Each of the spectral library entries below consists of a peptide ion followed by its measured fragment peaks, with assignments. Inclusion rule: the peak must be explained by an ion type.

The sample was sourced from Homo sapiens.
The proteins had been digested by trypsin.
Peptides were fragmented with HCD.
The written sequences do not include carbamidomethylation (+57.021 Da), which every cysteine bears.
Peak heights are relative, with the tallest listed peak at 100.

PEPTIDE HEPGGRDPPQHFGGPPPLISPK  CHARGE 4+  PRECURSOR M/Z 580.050
110.071   88.2% H immonium, 120.081   42.9% F immonium, 129.102   11.0% y1-H2O
147.112   5.2% y1, 226.154   11.5% y2-H2O, 239.114   33.3% a2
244.165   46.5% y2, 249.097   28.5% b2-H2O, 267.108   100.0% b2
323.171   3.9% internal-PPQ, 331.198   31.2% y3, 375.170   42.5% b7²⁺
376.239   6.3% y7²⁺, 403.523   36.2% b11³⁺, 424.764   20.2% y8²⁺
444.276   3.5% y4, 452.545   16.0% b12³⁺, 471.554   5.9% b13³⁺
472.222   14.7% b9²⁺, 483.231   46.9% internal-PGGRD, 490.560   71.8% b14³⁺
522.911   42.5% b15³⁺, 536.252   88.8% b10²⁺, 555.262   5.5% b16³⁺
604.782   38.5% b11²⁺, 623.850   10.1% y12²⁺, 654.423   26.0% y6
684.367   28.1% y20³⁺, 735.334   32.6% b14²⁺, 749.335   15.1% b7
751.470   49.4% y7, 784.932   39.6% y15²⁺, 848.522   26.6% y8
905.547   20.8% y9, 937.463   24.3% b18²⁺, 962.565   77.9% y10
1109.634   25.5% y11
Probability: 99%

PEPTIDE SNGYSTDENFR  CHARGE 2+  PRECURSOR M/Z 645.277
136.077   14.8% Y immonium, 174.089   3.1% a2, 175.121   5.4% y1
185.058   6.9% b2-NH3, 193.099   6.8% internal-GY-CO, 202.085   26.7% b2
221.094   1.3% internal-GY, 241.095   7.6% b3-H2O, 242.079   5.3% b3-NH3
259.107   26.7% b3, 305.160   1.3% y2-NH3, 322.192   5.1% y2
394.176   7.7% a4, 404.160   1.6% b4-H2O, 405.144   3.7% b4-NH3
419.209   1.3% y3-NH3, 422.170   3.5% b4, 436.234   8.5% y3
492.181   1.7% b5-NH3, 535.732   1.3% y9-H2O²⁺, 565.279   20.7% y4
636.279   3.3% precursor-H2O²⁺, 680.306   21.2% y5, 763.347   1.3% y6-H2O
781.356   36.4% y6, 850.376   4.7% y7-H2O, 868.389   100.0% y7
1031.455   19.3% y8, 1070.473   1.1% y9-H2O, 1088.477   44.0% y9
Probability: 99%

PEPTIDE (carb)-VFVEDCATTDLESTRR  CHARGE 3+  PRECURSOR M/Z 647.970
120.081   61.8% F immonium, 133.043   5.6% C(cam) immonium, 143.082   32.0% b1
175.119   36.3% y1, 201.124   7.2% internal-VE-CO, 219.149   54.7% internal-FV-CO
229.118   6.1% internal-VE, 247.144   27.5% internal-FV, 290.150   44.2% b2
381.217   26.2% y6²⁺, 387.098   6.9% internal-EDC-H2O, 405.107   7.4% internal-EDC
502.276   5.9% y4-NH3, 519.301   8.8% y4, 539.780   14.0% y9²⁺
575.298   14.7% y10²⁺, 631.321   6.0% y5-NH3, 655.313   72.6% y11²⁺
704.319   5.6% y12-NH3²⁺, 712.826   54.7% y12²⁺, 744.405   8.0% y6-NH3
761.427   15.9% y6, 768.342   38.8% y13-H2O²⁺, 777.347   100.0% y13²⁺
826.882   88.1% y14²⁺, 859.435   6.1% y7-NH3, 891.418   6.0% y15-H2O²⁺
891.919   8.4% y15-H2O²⁺+i, 900.415   61.0% y15²⁺, 960.482   8.6% y8-NH3
1061.523   10.9% y9-NH3
Probability: 99%

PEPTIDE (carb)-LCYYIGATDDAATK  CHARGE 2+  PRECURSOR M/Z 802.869
129.103   30.4% a1, 133.043   46.1% C(cam) immonium, 136.076   66.7% Y immonium
147.113   8.8% y1, 157.097   6.5% b1, 248.161   11.3% y2
296.106   9.0% internal-CY-CO, 317.127   92.0% b2, 319.198   24.3% y3
324.101   10.9% internal-CY, 390.235   10.6% y4, 480.191   65.0% b3
487.163   8.8% internal-CYY, 505.261   7.9% y5, 620.289   7.1% y6
643.254   21.9% b4, 721.336   8.9% y7, 792.374   9.5% y8
849.396   100.0% y9, 962.475   46.9% y10, 1125.537   22.8% y11
1288.610   7.2% y12
Probability: 99%

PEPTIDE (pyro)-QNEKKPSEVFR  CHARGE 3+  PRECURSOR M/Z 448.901
120.081   8.6% F immonium, 157.097   5.1% internal-PS-CO, 158.092   3.1% y1-NH3
175.119   27.6% y1, 185.091   6.5% internal-PS, 198.087   6.3% a2
209.055   6.4% b2-NH3, 226.082   20.3% b2, 226.155   2.9% internal-KP
257.196   6.4% internal-KK, 305.160   6.8% y2-NH3, 322.186   46.8% y2
338.097   7.0% b3-NH3, 354.685   5.8% b6²⁺, 355.123   5.3% b3
358.687   5.2% y6-H2O²⁺, 367.694   51.8% y6²⁺, 389.198   4.9% b7-H2O²⁺
411.890   9.1% y10³⁺, 421.255   69.6% y3, 422.738   8.8% y7-H2O²⁺
423.231   6.2% y7-NH3²⁺, 431.741   28.9% y7²⁺, 442.897   100.0% precursor-H2O³⁺
462.724   5.7% b8²⁺, 466.189   9.0% b4-NH3, 486.784   4.7% y8-H2O²⁺
495.791   21.2% y8²⁺, 532.286   11.1% y4-H2O, 550.297   45.8% y4
593.300   7.6% b5-H2O, 594.292   8.0% b5-NH3, 611.312   24.0% b5
619.317   19.7% y5-H2O, 637.329   74.5% y5, 716.372   12.1% y6-H2O
734.381   96.0% y6, 862.480   6.9% y7
Probability: 99%